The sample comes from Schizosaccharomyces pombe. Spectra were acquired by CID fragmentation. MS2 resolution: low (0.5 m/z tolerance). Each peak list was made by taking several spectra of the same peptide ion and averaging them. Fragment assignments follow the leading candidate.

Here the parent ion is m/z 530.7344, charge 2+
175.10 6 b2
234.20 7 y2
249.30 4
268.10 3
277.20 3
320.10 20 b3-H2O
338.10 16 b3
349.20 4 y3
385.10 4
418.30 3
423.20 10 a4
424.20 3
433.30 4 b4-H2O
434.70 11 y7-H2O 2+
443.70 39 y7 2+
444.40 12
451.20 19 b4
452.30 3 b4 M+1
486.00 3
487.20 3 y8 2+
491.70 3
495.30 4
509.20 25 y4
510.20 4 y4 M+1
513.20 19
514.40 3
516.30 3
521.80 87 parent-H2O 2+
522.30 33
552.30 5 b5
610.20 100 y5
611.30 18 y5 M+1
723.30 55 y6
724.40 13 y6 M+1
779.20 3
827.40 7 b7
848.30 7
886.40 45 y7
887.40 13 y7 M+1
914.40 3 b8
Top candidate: SSYITC(+57.02)DSK
Confidence: secure
Modified residues: carbamidomethylation on C6
Monoisotopic mass: 1059.4543 Da
Intensity explained: 82%
Cleavages seen: 8 of 8
Protein: Reticulon-like protein 1 (rtn1, P53694)